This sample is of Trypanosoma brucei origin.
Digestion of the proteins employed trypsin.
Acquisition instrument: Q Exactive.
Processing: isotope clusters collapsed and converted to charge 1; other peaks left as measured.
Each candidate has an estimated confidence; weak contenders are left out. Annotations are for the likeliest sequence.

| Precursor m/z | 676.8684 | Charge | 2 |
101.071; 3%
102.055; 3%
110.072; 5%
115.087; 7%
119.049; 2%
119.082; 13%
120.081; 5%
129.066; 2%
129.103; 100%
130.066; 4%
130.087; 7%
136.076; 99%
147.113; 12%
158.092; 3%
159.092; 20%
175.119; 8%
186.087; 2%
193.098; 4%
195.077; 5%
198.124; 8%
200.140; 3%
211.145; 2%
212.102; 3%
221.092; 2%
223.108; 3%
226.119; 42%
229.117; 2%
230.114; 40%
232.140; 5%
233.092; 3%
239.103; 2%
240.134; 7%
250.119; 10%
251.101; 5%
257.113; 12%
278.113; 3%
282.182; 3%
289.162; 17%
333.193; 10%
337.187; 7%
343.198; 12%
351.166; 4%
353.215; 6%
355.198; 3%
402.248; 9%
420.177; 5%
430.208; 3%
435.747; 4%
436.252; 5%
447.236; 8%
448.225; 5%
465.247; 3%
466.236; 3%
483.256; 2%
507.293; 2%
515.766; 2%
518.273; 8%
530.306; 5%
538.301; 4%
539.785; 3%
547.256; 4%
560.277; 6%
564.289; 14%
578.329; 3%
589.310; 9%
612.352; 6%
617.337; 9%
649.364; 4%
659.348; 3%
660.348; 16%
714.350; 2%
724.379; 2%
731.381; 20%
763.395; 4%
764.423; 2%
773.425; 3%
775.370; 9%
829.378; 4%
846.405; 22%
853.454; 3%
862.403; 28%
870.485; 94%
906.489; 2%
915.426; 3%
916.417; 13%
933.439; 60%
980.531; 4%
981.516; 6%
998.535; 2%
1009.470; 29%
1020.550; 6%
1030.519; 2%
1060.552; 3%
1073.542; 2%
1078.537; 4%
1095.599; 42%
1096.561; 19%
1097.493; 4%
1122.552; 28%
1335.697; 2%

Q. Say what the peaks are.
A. y_1 = 147.113; y_2 = 333.193; y_3 = 447.236; y_4 = 518.273; y_5 = 589.310; y_6 = 660.348; y_7 = 773.425; y_8 = 870.485; y_8(2+) = 435.747; y_9 = 998.535; y_10 = 1095.599; y_11(2+) = 612.352; b_3 = 355.198; b_4 = 483.256; b_10 = 1020.550; y_1-18 = 129.103; y_1-17 = 130.087; y_3-17 = 430.208; y_8-17 = 853.454; y_9-17 = 981.516; y_10-17(2+) = 539.785; b_2-18 = 240.134; b_3-18 = 337.187; b_4-18 = 465.247; a_1 = 102.055; PIA internal = 282.182; PQPIA internal = 507.293; PIAAAN internal = 538.301; PQPIAA internal = 578.329; immonium Q = 101.071; immonium W = 159.092

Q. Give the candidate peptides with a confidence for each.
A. [Acetyl]-SKPQPIAAANWK (secure)

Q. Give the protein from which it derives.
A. Triosephosphate isomerase, glycosomal (P04789), residues 2 to 13.